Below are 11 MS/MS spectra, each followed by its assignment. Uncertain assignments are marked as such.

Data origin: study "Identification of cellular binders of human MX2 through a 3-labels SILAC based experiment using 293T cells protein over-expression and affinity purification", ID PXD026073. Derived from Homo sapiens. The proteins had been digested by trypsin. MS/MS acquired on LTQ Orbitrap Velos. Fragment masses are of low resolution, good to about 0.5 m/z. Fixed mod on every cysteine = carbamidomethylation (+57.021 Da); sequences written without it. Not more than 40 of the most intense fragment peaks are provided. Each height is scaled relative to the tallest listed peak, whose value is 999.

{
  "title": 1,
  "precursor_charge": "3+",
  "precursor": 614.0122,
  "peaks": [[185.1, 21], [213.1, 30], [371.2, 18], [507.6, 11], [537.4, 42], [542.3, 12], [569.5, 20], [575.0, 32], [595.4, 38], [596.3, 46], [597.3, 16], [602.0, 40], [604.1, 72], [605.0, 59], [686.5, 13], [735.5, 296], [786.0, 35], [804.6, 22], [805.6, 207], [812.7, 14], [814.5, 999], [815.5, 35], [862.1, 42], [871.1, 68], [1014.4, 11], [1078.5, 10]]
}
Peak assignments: 735.5 y12++, 786.0 y13++ +T, 814.5 y14++ +G, 871.1 y15++ +L, 213.1 b2 +VL, 371.2 b4 +GT, 569.5 y4-H2O, 805.6 y14-H2O++, 862.1 y15-H2O++, 185.1 a2
Possible sequences: {"VLGTPVETIELTEDR[Label:13C(6)]R[Label:13C(6)]": "good"}

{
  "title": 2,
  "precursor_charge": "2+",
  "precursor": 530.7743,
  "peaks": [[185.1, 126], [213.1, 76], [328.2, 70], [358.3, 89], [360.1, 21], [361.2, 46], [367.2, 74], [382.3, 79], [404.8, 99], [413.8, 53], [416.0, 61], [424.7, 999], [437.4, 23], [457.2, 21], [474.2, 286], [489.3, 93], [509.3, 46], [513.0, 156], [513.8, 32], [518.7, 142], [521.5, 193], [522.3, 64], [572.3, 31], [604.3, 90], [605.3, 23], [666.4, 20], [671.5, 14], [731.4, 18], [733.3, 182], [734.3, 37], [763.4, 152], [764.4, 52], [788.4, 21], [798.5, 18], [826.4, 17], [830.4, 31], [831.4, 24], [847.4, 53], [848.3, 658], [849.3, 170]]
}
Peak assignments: 361.2 y2 +WR, 489.3 y3 +K, 604.3 y4 +D, 733.3 y5 +E, 367.2 y5++, 848.3 y6 +N[Deamidated], 424.7 y6++, 474.2 y7++ +V, 213.1 b2 +LV, 328.2 b3 +N[Deamidated], 457.2 b4 +E, 572.3 b5 +D, 358.3 y5-H2O++, 830.4 y6-H2O, 185.1 a2, 605.3 y4 iso1, 734.3 y5 iso1, 849.3 y6 iso1
Possible sequences: {"LVN[Deamidated]EDKWR": "firm"}

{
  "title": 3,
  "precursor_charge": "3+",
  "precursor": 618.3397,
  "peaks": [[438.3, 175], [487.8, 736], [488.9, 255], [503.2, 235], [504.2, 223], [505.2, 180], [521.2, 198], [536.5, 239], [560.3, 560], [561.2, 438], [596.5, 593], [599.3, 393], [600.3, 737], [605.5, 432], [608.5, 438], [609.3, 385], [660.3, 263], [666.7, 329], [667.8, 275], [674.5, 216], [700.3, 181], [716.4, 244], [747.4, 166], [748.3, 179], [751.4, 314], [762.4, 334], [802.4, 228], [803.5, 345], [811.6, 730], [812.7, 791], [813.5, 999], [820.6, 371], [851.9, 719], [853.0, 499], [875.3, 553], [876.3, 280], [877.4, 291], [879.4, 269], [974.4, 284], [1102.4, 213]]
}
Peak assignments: 521.2 y5, 751.4 y7 +MV, 879.4 y8 +Q, 660.3 y12++, 762.4 b7, 875.3 b8 +L, 438.3 b8++, 974.4 b9 +V, 487.8 b9++, 1102.4 b10 +Q, 666.7 b12++ +MV, 716.4 b13++ +V, 802.4 b15++ +DG, 851.9 b16++ +V, 503.2 y5-H2O, 876.3 b8 iso1
Possible sequences: {"LGFSEVELVQMVVDGVK[Label:2H(4)]": "good"}

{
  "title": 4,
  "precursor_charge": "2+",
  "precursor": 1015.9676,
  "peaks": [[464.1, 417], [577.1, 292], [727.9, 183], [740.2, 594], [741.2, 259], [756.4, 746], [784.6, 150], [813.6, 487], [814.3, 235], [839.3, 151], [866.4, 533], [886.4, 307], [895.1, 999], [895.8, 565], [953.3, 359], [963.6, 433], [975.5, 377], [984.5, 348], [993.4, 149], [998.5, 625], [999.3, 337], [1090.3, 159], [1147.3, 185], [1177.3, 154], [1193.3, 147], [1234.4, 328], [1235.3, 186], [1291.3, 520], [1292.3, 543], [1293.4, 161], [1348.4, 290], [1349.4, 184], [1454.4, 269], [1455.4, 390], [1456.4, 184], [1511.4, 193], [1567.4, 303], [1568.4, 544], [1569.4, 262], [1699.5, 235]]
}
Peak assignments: none
Possible sequences: unidentified

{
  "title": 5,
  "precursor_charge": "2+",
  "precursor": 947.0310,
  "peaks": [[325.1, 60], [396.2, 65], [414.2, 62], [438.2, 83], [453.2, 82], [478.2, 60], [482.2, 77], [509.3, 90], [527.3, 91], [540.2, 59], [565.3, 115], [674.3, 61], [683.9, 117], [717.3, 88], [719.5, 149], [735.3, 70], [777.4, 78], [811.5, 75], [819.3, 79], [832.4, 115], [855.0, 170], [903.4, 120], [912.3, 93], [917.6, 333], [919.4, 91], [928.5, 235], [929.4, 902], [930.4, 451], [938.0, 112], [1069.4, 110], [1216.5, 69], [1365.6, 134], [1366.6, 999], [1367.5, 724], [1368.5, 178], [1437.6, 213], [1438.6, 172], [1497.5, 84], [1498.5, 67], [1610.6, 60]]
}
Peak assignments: 396.2 y3 +IK[Label:2H(4)]K[Label:2H(4)], 777.4 y6 +HED, 1069.4 y8 +YE, 1366.6 y11 +PSI, 683.9 y11++, 1437.6 y12 +A, 719.5 y12++, 811.5 y14++ +AL, 855.0 y15++ +S, 527.3 b6, 1497.5 b14, 1610.6 b15 +I, 325.1 b4-H2O, 438.2 b5-H2O, 509.3 b6-H2O, 938.0 precursor-H2O++, 1367.5 y11 iso1, 1438.6 y12 iso1, 1498.5 b14 iso1
Possible sequences: {"LASALAPSIYEHEDIK[Label:2H(4)]K[Label:2H(4)]": "firm"}

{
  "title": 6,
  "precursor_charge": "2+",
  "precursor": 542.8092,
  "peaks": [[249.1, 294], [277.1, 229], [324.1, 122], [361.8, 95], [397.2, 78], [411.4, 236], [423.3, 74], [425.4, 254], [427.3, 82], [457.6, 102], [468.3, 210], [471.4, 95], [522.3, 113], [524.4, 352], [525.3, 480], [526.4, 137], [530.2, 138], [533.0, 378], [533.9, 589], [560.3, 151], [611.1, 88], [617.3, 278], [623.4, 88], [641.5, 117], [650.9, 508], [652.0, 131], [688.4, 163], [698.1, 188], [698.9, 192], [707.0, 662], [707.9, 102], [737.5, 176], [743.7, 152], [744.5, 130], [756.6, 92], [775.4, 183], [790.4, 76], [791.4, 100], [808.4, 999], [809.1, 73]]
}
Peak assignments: 423.3 y3 +ELR[Label:13C(6)], 522.3 y4 +V, 623.4 y5 +T, 737.5 y6 +N, 808.4 y7 +A, 277.1 b2 +YI, 791.4 b7, 790.4 y7-H2O, 249.1 a2, 533.9 precursor-H2O++
Possible sequences: {"YIANTVELR[Label:13C(6)]": "firm"}

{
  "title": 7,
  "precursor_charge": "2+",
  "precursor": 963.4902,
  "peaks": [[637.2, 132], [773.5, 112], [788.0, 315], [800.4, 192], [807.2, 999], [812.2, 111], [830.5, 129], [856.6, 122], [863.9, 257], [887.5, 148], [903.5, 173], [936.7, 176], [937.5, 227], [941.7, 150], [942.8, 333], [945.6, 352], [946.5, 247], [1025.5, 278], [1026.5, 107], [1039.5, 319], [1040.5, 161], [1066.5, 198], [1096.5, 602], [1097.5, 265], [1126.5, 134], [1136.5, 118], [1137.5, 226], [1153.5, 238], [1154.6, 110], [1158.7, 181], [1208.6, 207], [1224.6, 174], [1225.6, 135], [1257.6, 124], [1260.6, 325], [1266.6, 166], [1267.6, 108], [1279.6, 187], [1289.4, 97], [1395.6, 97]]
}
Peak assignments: 1025.5 y9, 1153.5 y10 +Q, 1266.6 y11 +L, 1395.6 y12 +E, 773.5 b7, 1136.5 y10-NH3, 1026.5 y9 iso1, 1154.6 y10 iso1, 1267.6 y11 iso1
Possible sequences: {"MQLSAELQSDTEEILSK[Label:2H(4)]": "good"}

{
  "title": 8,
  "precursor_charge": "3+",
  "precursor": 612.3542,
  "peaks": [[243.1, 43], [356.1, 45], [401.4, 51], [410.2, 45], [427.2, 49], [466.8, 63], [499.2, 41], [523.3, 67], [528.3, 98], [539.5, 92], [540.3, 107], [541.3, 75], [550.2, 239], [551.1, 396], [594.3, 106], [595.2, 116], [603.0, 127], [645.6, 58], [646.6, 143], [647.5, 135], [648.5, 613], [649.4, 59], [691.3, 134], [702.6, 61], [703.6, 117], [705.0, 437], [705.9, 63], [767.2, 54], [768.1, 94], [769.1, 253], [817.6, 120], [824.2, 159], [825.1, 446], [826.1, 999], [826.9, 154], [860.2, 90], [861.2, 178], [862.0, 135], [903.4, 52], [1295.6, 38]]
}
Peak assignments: 410.2 y6++, 603.0 y9++ +K[Label:13C(6)15N(2)]IK[Label:13C(6)15N(2)], 861.2 y14++, 767.2 b7, 551.1 y13+++ or b14+++, 826.1 y13++ or b14++
Possible sequences: {"LAEPYGK[Label:13C(6)15N(2)]IK[Label:13C(6)15N(2)]NYILMR[Label:13C(6)15N(4)]": "firm"}

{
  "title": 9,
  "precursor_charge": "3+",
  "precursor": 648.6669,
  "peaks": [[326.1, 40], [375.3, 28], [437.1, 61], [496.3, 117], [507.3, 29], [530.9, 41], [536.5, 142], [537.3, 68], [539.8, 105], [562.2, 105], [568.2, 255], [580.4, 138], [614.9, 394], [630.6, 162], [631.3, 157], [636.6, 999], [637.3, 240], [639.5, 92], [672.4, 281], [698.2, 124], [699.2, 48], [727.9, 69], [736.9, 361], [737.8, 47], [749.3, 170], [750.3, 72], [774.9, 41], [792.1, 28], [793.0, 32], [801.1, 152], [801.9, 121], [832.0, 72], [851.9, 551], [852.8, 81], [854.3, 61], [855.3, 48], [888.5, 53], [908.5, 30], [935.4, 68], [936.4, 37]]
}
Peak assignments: 507.3 y4, 749.3 y6 +IE, 375.3 y6++, 935.4 y8 +SV, 536.5 y9++ +H, 614.9 y11++ +GV, 672.4 y12++ +D, 736.9 y13++ +E, 801.1 y14++ +E, 851.9 y15++ +T, 908.5 y16++ +L, 326.1 b3-NH3, 698.2 b6-H2O, 854.3 b8-H2O, 496.3 b9-H2O++, 539.8 b10-H2O++, 774.9 b14-H2O++, 750.3 y6 iso1, 936.4 y8 iso1
Possible sequences: {"QLTEEDGVHSVIEENIK[Label:2H(4)]": "firm"}

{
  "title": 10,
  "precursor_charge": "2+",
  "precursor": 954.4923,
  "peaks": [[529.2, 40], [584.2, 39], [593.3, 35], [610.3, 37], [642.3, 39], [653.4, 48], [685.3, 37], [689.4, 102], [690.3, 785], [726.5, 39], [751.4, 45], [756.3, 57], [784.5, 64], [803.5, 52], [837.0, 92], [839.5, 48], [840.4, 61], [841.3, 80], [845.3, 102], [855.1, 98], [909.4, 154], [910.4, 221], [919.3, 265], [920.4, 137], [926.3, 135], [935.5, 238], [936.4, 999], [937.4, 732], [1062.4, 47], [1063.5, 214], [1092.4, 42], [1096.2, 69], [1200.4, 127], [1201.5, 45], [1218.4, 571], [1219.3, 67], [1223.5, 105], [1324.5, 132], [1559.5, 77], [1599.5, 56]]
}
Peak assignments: 593.3 y5, 690.3 y6 +P, 803.5 y7 +L, 1063.5 y9 +PY, 1223.5 y10 +C, 1324.5 y11 +T, 584.2 b6, 685.3 b7 +T, 845.3 b8 +C, 1218.4 b11 +PYL, 1200.4 b11-H2O, 1219.3 b11 iso1
Possible sequences: {"VAEGQVTCPYLPPFPAR[Label:13C(6)]": "good"}

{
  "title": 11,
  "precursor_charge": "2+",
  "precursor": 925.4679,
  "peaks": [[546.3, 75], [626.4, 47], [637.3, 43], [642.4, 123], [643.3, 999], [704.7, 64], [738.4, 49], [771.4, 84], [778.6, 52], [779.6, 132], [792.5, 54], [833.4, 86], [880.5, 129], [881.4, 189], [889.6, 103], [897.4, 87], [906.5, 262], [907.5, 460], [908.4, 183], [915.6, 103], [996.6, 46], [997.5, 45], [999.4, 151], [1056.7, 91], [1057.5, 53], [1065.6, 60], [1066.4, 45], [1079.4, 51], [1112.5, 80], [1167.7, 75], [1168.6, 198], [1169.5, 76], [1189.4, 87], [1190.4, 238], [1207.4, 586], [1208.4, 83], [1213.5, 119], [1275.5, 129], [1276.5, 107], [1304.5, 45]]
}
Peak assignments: 546.3 y5, 643.3 y6 +P, 771.4 y7 +Q, 999.4 y9 +NN, 1112.5 y10 +L, 1213.5 y11 +T, 637.3 b5, 738.4 b6 +T, 1079.4 b9 +LNN, 1207.4 b10 +Q, 1304.5 b11 +P, 626.4 y6-NH3, 833.4 b7-H2O, 1189.4 b10-H2O, 1190.4 b10-NH3, 1208.4 b10 iso1
Possible sequences: {"DFNFLTLNNQPPPGNR[Label:13C(6)]": "good"}